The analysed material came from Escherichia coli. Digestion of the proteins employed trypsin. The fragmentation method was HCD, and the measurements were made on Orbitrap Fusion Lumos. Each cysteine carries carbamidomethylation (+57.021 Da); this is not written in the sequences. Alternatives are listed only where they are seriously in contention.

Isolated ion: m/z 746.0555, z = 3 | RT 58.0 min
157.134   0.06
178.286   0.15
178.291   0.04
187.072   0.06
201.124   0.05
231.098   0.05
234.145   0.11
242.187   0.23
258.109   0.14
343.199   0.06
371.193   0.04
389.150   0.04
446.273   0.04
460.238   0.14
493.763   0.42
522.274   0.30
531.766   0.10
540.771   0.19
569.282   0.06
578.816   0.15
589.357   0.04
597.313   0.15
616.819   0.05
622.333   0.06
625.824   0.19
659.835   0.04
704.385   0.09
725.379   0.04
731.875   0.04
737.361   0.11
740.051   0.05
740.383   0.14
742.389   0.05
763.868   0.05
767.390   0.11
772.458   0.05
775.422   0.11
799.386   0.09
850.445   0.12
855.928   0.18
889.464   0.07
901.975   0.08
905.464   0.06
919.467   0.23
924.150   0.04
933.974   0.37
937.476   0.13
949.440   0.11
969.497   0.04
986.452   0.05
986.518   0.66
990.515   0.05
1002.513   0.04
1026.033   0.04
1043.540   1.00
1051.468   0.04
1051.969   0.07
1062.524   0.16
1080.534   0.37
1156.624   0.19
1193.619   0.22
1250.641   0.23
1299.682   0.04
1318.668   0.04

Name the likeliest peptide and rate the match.
ISHGQVDLSE[Methyl]LGPNADELLSK
Posterior probability: 90%

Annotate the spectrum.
{"187.07": "int(AD)", "201.12": "b2", "231.10": "int(SE[Methyl])", "234.15": "y2", "460.24": "b9-H2O(2+)", "493.76": "y9(2+)", "522.27": "y10(2+)", "531.77": "b10-H2O(2+)", "540.77": "b10(2+)", "578.82": "y11(2+)", "589.36": "y5", "597.31": "b11(2+)", "616.82": "b12-H2O(2+)", "622.33": "b6", "625.82": "b12(2+)", "704.39": "y6", "737.36": "b7", "740.05": "parent-H2O(3+)", "740.38": "parent-NH3(3+)", "775.42": "y7", "850.45": "b8", "889.46": "y8", "919.47": "b9-H2O", "937.48": "b9", "969.50": "y9-NH3", "986.52": "y9", "1043.54": "y10", "1062.52": "b10-H2O", "1080.53": "b10", "1156.62": "y11", "1193.62": "b11", "1250.64": "b12", "1299.68": "y12"}

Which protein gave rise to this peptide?
Glutamine--fructose-6-phosphate aminotransferase [isomerizing] (glmS, Q8XEG2), residues 272 to 292.

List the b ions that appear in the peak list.
b2, b6, b7, b8, b9, b10, b11 and b12.